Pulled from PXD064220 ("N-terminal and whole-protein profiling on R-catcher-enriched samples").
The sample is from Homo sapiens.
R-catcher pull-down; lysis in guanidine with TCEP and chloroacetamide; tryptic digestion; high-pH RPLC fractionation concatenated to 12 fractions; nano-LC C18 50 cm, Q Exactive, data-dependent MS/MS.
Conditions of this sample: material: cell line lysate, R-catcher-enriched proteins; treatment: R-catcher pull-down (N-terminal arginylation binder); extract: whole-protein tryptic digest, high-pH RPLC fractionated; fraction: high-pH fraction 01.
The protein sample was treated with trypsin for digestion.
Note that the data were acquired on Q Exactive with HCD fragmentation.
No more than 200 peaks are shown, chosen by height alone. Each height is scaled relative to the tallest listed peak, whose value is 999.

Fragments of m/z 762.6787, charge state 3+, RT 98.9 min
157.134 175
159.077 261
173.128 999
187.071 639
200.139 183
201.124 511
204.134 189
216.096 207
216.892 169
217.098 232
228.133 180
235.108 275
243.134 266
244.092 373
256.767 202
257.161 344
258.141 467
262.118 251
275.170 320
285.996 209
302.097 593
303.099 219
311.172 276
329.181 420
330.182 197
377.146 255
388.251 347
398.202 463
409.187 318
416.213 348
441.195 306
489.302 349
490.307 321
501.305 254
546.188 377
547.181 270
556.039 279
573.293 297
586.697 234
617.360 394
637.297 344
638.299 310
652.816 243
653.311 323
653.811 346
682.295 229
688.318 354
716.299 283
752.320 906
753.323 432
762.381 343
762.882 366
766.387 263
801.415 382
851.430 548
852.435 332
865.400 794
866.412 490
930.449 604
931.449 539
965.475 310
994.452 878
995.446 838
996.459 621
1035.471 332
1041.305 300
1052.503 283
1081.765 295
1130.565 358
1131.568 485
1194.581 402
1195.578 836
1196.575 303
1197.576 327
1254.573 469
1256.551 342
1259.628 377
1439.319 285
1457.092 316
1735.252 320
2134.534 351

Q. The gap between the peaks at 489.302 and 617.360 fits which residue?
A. The step is 128.058; glutamine (Q) has residue mass 128.059 and matches it.

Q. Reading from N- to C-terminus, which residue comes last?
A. Lysine, symbol K.

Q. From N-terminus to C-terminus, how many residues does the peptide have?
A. 21 residues.

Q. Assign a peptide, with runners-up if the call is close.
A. {"GEDFNLGDALDSSNSM(ox)QTIQK": 0.99}

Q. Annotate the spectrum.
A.
* 159.08 = a2
* 187.07 = b2
* 244.09 = internal-GDA
* 257.16 = y2-H2O
* 258.14 = y2-NH3
* 275.17 = y2
* 302.10 = b3
* 303.10 = b3 M+1
* 377.15 = internal-DFN
* 388.25 = y3
* 489.30 = y4
* 546.19 = b5-NH3
* 617.36 = y5
* 851.43 = y7
* 852.44 = y7 M+1
* 965.48 = y8
* 1035.47 = y9-NH3
* 1052.50 = y9
* 1254.57 = y11

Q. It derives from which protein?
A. Keratin, type I cytoskeletal 18 (KRT18, P05783), residues 387 to 407.